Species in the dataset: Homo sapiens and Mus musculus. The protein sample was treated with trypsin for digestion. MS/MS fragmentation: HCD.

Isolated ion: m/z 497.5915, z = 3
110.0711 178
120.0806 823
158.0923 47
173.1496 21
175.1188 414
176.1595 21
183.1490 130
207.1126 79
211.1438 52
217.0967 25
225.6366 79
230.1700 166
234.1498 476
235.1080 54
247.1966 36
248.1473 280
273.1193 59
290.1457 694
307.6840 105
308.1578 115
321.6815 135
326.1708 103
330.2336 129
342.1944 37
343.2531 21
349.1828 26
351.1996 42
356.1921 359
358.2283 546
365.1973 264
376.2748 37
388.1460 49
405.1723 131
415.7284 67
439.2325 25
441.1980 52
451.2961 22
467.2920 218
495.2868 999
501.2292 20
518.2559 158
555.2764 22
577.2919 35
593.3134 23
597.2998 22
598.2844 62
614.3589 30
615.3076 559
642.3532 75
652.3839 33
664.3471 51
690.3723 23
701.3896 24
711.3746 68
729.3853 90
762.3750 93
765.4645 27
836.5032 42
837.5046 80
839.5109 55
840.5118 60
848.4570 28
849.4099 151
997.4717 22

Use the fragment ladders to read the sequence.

The precursor appears at m/z 497.5915 with charge 3+; its neutral mass is 1489.753 Da.

In the y series, reading runs from the C-terminus and begins at water plus a proton (19.018):
y1 175.1188: +156.1010 = R
y2 290.1457: +115.0269 = D
y3 405.1723: +115.0266 = D
y4 518.2559: +113.0836 = L/I
y5 615.3076: +97.0517 = P
y6 762.3750: +147.0674 = F
y7 849.4099: +87.0349 = S
Subtract the last y ion from the whole peptide (MH+): 641.35 = an unresolved gap

b fragments, read from the N-terminus, starting with one proton (1.007):
b1 358.2283: +357.2210 = Q with the terminal +229.16
b2 495.2868: +137.0585 = H
b3 642.3532: +147.0664 = F
b4 729.3853: +87.0321 = S

For the matched peptide, (tmt)-QHFSFPLDDR, the calculated mass is 1489.752 Da. The steps do not tell L from I, so the letters chosen there are not shown by the ladders.

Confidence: confident, 99%
Peak assignments:
110.0711: imm(H)
120.0806: imm(F)
158.0923: y1-NH3
175.1188: y1
183.1490: int(PL-CO)
207.1126: int(FS-CO)
211.1438: int(PL)
217.0967: int(FS-H2O)
230.1700: tag ion
235.1080: int(FS)
248.1473: b2²⁺
273.1193: y2-NH3
290.1457: y2
308.1578: y5²⁺
321.6815: b3²⁺
326.1708: int(PLD)
330.2336: a1
356.1921: b4-H2O²⁺
358.2283: b1
365.1973: b4²⁺
388.1460: y3-NH3
405.1723: y3
441.1980: int(PLDD)
467.2920: a2
495.2868: b2
501.2292: y4-NH3
518.2559: y4
597.2998: y5-H2O
598.2844: y5-NH3
614.3589: a3
615.3076: y5
642.3532: b3
701.3896: a4
711.3746: b4-H2O
729.3853: b4
762.3750: y6
849.4099: y7